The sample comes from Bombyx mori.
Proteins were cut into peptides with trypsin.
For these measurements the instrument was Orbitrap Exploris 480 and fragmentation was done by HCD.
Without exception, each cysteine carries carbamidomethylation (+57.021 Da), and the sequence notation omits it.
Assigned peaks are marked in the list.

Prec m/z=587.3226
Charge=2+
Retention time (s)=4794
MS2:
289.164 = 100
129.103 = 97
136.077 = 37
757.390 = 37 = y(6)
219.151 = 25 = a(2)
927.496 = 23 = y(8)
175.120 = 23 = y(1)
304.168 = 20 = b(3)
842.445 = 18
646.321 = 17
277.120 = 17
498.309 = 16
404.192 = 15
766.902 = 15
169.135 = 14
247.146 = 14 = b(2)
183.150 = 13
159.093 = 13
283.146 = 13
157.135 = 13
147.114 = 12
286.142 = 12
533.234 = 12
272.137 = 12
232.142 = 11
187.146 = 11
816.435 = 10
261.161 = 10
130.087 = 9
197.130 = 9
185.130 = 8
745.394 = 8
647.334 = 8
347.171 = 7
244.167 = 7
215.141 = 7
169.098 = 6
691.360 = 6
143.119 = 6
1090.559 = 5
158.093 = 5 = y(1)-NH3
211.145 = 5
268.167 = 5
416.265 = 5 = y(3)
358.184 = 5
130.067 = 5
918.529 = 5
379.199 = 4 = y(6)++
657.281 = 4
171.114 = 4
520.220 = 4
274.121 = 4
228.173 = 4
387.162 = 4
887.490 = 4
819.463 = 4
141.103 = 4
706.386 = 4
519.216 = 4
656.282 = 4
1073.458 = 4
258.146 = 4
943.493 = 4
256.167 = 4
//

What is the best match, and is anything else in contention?
FVGLPEDQIR (confidence 0.95)

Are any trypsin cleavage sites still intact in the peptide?
Count: 0.

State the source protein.
Fatty acid binding protein (BmFABP2, Q2F5R6), residues 22 to 31.